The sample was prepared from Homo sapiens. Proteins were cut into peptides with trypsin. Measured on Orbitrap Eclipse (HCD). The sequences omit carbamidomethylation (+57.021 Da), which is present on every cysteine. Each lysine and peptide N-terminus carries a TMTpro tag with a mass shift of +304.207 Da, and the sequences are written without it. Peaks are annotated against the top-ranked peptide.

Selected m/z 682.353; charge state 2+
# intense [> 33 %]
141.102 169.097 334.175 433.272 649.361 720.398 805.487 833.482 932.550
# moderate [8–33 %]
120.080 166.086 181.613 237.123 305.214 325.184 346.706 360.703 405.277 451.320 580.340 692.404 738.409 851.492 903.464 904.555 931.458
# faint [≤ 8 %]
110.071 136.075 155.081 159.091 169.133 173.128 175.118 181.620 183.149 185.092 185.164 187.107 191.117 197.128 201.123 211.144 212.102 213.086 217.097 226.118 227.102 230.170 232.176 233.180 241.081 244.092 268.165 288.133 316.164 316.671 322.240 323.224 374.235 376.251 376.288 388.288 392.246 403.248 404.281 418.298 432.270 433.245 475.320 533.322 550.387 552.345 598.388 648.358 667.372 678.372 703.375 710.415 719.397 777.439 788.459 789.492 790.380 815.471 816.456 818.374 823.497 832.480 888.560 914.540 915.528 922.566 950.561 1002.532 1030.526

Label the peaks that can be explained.
166.086	y1 +F
237.123	y2 +A
334.175	y3 +P
433.245	y4 +V
433.272	b1 +Q
580.340	b2 +F
818.374	b4 +S(ph)A
931.458	b5 +L
1030.526	b6 +V
316.164	y3-H2O
649.361	b3-H3PO4
720.398	b4-H3PO4
833.482	b5-H3PO4
932.550	b6-H3PO4
405.277	a1
552.345	a2
790.380	a4
903.464	a5
1002.532	a6
141.102	int. PA-CO
169.097	int. PA
169.133	int. VP-CO
197.128	int. VP
268.165	int. VPA
120.080	immonium F
305.214	tag ion

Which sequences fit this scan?
1) QFS(ph)ALVPAF | 99%